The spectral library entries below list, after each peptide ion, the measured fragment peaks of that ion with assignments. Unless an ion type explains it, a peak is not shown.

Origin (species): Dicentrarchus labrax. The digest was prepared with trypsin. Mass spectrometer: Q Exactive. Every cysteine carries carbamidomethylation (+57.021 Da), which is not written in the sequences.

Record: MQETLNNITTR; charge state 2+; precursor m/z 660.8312
<peaks>
104.053/100 imm(M)
260.106/65 b2
718.383/58 y6
1061.550/55 y9
831.465/50 y7
175.119/43 y1
932.509/29 y8
243.080/27 b2-NH3
377.213/22 y3
472.183/19 b4-H2O
604.343/19 y5
586.310/18 y10-H2O++
101.072/15 imm(Q)
</peaks>
Reliability: 99%

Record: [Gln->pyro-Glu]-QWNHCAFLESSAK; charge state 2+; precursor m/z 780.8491
<peaks>
927.357/100 b7
129.102/96 y1-H2O
110.072/91 imm(H)
147.113/85 y1
392.214/83 y4
1012.474/75 y9
521.225/67 a4
852.445/56 y8
130.086/55 y1-NH3
549.220/50 b4
709.251/48 b5
305.182/46 y3
218.150/41 y2
1040.441/39 b8
521.259/35 y5
120.081/34 imm(F)
1169.483/30 b9
899.356/29 a7
575.270/27 y10++
634.342/24 y6
772.340/22 p-NH3++
910.329/17 b7-NH3
692.223/17 b5-NH3
681.256/15 a5
503.244/14 y5-H2O
298.096/13 internal-HC
200.139/13 y2-H2O
771.845/13 p-H2O++
224.114/11 internal-NH-CO
243.134/11 internal-LE
464.186/11 b7++
632.294/11 y11++
252.109/10 internal-NH
232.075/10 internal-CA
</peaks>
Reliability: 99%

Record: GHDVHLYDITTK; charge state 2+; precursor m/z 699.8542
<peaks>
195.088/100 b2
310.115/99 b3
248.161/55 y2
147.113/45 y1
990.527/45 y8
129.102/44 y1-H2O
349.208/44 y3
740.382/38 y6
853.463/36 y7
409.183/36 b4
546.242/35 b5
110.072/34 imm(H)
462.293/33 y4
937.417/32 b8
659.327/32 b6
130.086/31 y1-NH3
292.104/27 b3-H2O
469.212/25 b8++
167.093/24 a2
352.162/22 internal-HDV
381.188/21 a4
230.150/19 y2-H2O
1089.591/18 y9
577.318/18 y5
518.249/17 a5
251.150/15 internal-HL
529.240/14 internal-HLYD
1205.615/14 y10 iso1
1050.496/12 b9
1204.610/12 y10
631.331/12 a6
822.389/10 b7
136.076/9 imm(Y)
567.270/8 b10-H2O++
177.077/8 b2-H2O
465.246/8 internal-DVHL
617.797/8 b11-H2O++
</peaks>
Reliability: 99%

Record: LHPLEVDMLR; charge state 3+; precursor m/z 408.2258
<peaks>
534.271/100 y4
86.097/90 imm(L/I)
251.150/76 b2
419.244/66 y3
201.124/49 internal-EV-CO
175.119/47 y1
340.187/40 internal-PLE
288.203/34 y2
590.330/33 b5
104.053/26 imm(M)
110.072/24 imm(H)
183.149/23 internal-PL-CO
211.144/21 internal-PL
102.055/20 imm(E)
633.339/19 y5
461.287/18 b4
88.040/15 imm(D)
348.203/13 b3
219.080/11 internal-DM-CO
223.155/10 a2
229.119/9 internal-EV
271.177/9 y2-NH3
247.075/8 internal-DM
217.138/8 internal-ML-CO
554.282/8 internal-PLEVD
516.260/7 y4-H2O
562.334/6 a5
330.192/6 b3-H2O
433.292/6 a4
158.093/6 y1-NH3
215.103/5 internal-VD
211.108/4 internal-EV-H2O
245.132/4 internal-ML
</peaks>
Reliability: 99%

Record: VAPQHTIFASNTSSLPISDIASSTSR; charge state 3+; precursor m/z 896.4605
<peaks>
1133.579/100 y11
923.442/24 y9
721.383/13 y7
608.300/11 y6
965.517/9 b9
1333.702/8 y13
836.410/7 y8
634.327/7 b6
1036.527/6 y10
537.263/6 y5
567.293/6 y11++
413.202/6 internal-PISD
747.417/6 b7
211.144/5 internal-LP
894.483/5 b8
1424.697/4 b14-H2O iso1
1423.698/4 b14-H2O
226.119/4 internal-PQ
729.404/3 b7-H2O
1536.780/3 b15-H2O
1554.788/3 b15
1420.729/3 y14
1441.705/3 b14
1115.575/3 y11-H2O
298.176/3 internal-SLP
1246.662/3 y12
1166.593/3 b11
450.231/3 y4
724.377/2 internal-PQHTIF
874.458/2 b17-NH3++
216.098/2 internal-NT
464.224/2 internal-PQHT
577.308/2 internal-PQHTI
1052.547/2 b10
</peaks>
Reliability: 99%